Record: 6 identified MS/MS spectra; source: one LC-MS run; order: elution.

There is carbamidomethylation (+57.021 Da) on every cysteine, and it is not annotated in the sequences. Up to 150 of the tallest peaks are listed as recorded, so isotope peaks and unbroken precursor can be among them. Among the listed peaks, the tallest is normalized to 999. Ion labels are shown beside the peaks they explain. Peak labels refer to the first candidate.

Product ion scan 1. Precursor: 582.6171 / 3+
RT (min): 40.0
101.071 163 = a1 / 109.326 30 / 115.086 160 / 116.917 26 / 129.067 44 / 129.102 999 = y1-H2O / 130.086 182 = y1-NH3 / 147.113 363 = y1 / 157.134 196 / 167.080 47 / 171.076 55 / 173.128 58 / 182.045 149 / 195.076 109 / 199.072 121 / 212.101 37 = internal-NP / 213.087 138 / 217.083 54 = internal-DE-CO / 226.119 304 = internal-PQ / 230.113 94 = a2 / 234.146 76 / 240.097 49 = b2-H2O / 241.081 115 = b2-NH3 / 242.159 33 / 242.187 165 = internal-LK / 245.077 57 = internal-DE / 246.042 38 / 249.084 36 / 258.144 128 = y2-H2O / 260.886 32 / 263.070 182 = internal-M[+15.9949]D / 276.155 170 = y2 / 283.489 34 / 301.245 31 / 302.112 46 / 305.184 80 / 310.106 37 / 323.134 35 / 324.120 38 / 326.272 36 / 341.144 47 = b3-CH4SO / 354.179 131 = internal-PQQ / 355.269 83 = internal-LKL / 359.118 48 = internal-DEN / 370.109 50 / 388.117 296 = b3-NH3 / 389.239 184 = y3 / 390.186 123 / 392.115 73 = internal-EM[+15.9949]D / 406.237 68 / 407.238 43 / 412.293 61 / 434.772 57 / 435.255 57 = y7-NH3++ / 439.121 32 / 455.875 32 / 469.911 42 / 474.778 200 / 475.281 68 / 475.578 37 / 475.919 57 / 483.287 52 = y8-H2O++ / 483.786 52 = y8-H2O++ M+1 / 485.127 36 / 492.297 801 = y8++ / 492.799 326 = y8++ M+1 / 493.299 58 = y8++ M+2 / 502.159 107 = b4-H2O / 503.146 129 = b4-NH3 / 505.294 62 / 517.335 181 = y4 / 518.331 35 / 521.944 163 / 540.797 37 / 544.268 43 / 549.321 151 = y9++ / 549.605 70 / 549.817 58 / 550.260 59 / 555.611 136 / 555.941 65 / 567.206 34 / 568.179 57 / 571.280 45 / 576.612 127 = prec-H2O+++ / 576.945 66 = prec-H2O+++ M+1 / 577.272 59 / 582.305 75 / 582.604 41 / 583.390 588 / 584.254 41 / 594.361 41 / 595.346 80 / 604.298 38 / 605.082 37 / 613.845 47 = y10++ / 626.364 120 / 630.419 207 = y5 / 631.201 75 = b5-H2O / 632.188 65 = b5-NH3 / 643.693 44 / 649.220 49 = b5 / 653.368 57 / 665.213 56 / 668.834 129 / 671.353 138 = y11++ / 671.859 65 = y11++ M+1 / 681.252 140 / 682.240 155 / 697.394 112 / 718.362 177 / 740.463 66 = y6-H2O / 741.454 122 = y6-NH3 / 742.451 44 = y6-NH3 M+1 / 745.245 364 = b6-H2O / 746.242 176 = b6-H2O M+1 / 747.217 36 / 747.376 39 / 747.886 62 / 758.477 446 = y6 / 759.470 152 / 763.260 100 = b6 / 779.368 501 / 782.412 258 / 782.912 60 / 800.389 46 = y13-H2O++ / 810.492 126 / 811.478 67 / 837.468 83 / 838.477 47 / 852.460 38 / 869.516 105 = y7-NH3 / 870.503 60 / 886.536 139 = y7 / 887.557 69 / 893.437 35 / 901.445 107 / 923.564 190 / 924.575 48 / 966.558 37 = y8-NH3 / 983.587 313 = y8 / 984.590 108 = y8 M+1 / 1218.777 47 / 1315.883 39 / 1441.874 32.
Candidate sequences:
#1 QEM[+15.9949]DENPQQLKLEK (prob. 99%)
Theoretical neutral mass: 1744.8302 Da
Precursor error: -0.4 ppm
Explained intensity: 54%
Source protein: B-cell antigen receptor complex-associated protein beta chain (CD79B, P40259)
Position in protein: 80-93

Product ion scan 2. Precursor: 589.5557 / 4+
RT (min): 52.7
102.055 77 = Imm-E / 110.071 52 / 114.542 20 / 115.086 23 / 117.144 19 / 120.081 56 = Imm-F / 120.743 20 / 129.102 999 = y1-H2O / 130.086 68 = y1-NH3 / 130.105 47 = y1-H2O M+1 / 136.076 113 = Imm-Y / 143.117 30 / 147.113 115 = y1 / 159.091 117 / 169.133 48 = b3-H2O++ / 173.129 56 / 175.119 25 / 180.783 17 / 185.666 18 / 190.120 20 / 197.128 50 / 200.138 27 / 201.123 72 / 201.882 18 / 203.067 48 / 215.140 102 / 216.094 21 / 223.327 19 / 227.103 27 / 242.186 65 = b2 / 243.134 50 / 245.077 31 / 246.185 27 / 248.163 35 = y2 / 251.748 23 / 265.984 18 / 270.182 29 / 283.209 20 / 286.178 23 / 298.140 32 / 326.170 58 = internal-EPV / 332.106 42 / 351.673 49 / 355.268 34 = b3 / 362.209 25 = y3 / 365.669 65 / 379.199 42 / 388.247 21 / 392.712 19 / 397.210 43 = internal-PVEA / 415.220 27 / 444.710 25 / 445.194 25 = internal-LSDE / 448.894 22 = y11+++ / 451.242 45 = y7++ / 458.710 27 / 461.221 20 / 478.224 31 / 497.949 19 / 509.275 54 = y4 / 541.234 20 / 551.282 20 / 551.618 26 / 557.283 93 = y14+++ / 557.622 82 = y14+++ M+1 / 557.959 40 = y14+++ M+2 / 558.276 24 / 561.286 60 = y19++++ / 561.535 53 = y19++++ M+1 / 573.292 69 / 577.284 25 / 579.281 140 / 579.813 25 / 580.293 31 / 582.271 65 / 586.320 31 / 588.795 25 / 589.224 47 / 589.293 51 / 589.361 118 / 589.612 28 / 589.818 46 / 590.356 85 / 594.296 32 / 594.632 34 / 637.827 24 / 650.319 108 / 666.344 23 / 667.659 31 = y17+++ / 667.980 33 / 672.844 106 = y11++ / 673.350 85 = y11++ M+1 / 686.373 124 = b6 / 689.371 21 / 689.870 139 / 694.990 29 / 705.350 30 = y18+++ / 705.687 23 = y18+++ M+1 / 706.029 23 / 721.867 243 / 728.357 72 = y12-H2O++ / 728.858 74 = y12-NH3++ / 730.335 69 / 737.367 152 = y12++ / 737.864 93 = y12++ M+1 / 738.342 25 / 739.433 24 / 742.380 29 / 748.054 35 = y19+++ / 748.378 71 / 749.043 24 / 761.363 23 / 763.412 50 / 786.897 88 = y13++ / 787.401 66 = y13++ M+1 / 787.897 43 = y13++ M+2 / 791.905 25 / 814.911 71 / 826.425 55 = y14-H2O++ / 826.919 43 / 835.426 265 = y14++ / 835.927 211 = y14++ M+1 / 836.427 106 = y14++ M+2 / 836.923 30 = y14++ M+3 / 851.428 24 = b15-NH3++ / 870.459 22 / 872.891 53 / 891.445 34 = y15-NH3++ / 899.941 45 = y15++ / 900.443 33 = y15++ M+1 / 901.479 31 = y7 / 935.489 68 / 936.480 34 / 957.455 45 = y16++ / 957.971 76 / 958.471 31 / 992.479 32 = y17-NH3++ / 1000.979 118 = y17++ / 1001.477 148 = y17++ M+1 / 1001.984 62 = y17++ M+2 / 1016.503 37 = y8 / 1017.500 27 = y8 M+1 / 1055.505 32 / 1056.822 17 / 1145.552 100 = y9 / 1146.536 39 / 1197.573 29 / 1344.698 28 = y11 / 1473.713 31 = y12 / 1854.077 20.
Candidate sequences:
#1 IKLSDEPVEAKEDYTKFNTK (prob. 99%)
Theoretical neutral mass: 2354.2006 Da
Precursor error: -2.9 ppm
Explained intensity: 55%
Source protein: Ribonuclease H2 subunit B (RNASEH2B, Q5TBB1)
Position in protein: 249-268

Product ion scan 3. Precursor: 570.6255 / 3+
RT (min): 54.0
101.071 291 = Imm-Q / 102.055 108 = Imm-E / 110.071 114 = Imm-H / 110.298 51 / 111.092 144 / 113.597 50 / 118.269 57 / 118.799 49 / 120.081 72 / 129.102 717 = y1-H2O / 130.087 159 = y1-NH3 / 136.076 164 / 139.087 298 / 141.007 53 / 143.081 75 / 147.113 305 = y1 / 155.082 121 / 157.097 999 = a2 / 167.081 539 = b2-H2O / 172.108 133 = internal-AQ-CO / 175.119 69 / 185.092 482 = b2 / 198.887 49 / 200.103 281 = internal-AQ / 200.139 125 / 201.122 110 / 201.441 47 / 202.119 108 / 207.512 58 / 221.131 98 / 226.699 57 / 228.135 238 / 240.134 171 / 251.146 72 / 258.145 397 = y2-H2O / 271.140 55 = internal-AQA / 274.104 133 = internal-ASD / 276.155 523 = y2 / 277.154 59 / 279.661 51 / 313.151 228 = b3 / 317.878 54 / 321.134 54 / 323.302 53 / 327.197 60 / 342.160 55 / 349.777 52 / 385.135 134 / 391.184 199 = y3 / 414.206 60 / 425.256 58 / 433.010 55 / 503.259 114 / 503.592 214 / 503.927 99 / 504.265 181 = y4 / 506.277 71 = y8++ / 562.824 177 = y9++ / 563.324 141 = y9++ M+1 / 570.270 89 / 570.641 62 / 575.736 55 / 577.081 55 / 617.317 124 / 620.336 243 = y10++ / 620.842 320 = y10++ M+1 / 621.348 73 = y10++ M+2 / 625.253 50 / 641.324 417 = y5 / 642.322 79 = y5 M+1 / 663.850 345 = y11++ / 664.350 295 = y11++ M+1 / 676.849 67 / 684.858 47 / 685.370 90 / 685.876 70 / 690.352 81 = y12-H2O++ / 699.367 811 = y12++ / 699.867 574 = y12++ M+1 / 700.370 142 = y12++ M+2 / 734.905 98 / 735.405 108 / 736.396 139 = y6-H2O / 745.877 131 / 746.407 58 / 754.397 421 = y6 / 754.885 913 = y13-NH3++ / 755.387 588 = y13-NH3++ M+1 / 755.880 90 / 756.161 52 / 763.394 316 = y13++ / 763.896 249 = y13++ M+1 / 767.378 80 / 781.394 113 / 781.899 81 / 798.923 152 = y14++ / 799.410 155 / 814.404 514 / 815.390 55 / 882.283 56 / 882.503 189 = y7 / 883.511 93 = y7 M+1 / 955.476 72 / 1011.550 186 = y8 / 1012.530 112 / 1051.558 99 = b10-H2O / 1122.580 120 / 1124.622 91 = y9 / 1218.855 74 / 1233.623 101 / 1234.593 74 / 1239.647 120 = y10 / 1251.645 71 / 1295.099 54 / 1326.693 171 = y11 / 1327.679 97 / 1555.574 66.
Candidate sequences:
#1 [+42.0106]-AAQASDLEKIHLDEK (prob. 99%)
Theoretical neutral mass: 1708.8632 Da
Precursor error: -5.0 ppm
Explained intensity: 67%
Source protein: Transaldolase (TALDO1, P37837)
Position in protein: 278-292

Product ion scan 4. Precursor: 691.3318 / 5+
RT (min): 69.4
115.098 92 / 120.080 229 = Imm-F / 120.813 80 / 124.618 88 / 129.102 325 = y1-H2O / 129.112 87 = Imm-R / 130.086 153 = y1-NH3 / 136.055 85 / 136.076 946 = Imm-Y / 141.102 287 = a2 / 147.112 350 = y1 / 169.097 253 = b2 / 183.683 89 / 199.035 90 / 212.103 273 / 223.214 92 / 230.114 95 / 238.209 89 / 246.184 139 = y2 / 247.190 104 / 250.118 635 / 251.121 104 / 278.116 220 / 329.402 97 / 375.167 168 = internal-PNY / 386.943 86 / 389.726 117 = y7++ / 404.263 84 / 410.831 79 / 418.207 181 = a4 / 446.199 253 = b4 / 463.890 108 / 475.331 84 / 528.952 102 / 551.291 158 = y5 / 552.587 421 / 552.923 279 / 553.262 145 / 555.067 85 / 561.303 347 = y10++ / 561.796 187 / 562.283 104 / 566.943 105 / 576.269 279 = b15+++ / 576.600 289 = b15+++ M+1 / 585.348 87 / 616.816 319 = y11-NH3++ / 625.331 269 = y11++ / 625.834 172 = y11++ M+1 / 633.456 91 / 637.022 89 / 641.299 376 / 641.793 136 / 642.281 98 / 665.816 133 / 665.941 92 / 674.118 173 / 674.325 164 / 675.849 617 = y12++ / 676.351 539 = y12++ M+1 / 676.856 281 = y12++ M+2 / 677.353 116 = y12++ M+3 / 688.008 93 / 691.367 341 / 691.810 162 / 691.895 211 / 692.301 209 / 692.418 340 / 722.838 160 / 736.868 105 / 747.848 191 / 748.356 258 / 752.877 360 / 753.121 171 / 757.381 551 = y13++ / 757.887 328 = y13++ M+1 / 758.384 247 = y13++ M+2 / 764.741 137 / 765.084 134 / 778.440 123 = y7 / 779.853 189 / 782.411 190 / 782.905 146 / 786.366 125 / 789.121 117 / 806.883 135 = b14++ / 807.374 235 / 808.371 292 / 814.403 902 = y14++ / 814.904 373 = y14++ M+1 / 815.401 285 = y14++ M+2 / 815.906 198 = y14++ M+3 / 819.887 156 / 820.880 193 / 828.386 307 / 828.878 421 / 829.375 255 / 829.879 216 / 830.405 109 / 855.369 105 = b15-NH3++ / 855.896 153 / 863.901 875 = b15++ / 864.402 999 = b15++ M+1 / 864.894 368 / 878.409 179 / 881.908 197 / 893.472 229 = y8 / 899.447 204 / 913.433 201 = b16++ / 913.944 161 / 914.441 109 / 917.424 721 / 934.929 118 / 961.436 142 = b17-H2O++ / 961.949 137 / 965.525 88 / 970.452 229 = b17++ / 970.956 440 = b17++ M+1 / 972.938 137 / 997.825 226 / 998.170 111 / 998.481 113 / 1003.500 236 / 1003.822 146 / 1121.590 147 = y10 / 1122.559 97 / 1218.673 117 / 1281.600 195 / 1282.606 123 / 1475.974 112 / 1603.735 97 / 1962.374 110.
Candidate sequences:
#1 APNYPTEGNHRVEFNVNYTQDLDKVM[+15.9949]SAVK (prob. 90%)
Theoretical neutral mass: 3451.6467 Da
Precursor error: -7.0 ppm
Explained intensity: 46%
Source protein: NIF3-like protein 1 (NIF3L1, Q9GZT8)
Position in protein: 158-187

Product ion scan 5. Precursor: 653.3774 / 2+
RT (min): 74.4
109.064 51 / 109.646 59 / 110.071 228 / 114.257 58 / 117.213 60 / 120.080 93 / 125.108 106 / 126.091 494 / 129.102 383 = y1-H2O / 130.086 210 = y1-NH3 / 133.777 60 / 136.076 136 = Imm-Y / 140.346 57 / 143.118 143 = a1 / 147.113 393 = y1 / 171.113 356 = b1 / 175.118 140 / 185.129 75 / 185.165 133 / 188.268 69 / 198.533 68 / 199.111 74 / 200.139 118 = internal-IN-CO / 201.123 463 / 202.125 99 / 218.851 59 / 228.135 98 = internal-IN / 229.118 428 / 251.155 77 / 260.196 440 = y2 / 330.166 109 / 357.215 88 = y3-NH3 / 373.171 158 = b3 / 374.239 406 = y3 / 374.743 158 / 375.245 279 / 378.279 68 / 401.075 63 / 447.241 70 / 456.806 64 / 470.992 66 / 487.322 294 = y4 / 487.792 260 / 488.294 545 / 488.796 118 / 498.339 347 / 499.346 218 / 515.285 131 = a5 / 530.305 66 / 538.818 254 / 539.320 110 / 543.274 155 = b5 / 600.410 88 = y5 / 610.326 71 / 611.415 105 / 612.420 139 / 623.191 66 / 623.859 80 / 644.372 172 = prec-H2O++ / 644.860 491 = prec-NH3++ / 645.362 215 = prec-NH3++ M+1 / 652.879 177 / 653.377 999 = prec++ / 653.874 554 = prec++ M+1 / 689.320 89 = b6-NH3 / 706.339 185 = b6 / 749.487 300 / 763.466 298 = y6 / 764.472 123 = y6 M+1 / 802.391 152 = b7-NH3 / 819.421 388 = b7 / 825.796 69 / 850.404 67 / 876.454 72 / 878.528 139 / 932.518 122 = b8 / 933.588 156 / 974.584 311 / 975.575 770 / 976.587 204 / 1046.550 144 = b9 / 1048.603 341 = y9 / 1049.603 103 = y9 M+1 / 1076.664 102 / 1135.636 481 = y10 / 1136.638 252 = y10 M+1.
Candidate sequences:
#1 [+42.0106]-KSDGIYIINLK (prob. 90%)
Theoretical neutral mass: 1304.7340 Da
Precursor error: +4.8 ppm
Explained intensity: 50%

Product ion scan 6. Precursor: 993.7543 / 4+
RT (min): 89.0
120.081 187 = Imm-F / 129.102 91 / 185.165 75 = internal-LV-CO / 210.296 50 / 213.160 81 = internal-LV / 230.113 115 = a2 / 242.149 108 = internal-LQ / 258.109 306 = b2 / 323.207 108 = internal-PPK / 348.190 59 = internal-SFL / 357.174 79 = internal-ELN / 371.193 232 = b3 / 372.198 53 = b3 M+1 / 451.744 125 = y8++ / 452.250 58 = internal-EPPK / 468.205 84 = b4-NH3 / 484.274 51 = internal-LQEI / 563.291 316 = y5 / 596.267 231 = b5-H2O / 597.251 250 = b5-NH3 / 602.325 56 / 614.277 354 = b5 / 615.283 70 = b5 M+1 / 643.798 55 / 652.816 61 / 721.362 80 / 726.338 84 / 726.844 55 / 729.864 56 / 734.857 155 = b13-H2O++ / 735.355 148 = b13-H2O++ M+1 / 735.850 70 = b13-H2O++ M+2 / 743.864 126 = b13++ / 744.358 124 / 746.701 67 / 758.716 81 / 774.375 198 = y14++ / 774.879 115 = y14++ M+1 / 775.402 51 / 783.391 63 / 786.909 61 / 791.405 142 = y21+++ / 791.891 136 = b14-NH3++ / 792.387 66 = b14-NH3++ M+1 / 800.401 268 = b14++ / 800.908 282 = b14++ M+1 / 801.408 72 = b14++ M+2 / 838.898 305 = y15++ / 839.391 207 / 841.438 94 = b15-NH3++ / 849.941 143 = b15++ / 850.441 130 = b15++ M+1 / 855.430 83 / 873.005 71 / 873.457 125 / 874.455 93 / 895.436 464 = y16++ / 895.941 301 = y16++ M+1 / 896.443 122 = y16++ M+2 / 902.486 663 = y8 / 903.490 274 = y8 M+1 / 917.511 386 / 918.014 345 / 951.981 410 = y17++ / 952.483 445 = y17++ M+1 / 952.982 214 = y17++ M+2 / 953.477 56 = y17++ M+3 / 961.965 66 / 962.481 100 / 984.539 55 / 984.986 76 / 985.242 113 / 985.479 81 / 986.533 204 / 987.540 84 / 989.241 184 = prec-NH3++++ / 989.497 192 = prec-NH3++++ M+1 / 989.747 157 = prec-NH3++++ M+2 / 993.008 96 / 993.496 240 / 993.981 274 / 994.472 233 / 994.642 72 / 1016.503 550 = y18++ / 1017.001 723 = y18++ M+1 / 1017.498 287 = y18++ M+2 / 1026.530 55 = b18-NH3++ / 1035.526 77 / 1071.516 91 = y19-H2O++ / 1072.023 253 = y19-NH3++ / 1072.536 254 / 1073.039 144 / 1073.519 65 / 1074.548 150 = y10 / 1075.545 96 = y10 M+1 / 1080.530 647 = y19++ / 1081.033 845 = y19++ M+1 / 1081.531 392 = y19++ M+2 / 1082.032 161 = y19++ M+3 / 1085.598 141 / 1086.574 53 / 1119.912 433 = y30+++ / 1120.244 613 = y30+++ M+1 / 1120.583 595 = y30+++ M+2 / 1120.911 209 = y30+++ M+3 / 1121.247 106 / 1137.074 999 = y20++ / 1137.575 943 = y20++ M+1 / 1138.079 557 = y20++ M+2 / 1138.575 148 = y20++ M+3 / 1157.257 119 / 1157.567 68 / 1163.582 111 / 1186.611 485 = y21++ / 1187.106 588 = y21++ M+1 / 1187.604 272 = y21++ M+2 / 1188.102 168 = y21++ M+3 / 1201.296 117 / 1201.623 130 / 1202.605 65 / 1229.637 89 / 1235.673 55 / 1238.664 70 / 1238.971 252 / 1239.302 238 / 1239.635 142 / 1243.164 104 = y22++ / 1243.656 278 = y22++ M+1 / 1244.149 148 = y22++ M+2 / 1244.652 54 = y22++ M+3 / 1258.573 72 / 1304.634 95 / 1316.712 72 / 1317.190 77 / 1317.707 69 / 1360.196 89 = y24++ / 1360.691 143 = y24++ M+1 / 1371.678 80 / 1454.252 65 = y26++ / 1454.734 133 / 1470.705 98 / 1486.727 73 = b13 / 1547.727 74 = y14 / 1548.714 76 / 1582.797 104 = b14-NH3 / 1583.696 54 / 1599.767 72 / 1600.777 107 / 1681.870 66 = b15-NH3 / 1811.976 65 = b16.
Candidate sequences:
#1 QELNEPPKQSTSFLVLQEILESEEKGDPNKPSGFR picked at isotope +1 (prob. 90%)
Theoretical neutral mass: 3969.9960 Da
Explained intensity: 74%
Source protein: PDZ and LIM domain protein 1 (PDLIM1, O00151)
Position in protein: 204-238

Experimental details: The origin of the sample is Homo sapiens. Digestion was done with trypsin. MS2 fragmentation method: HCD.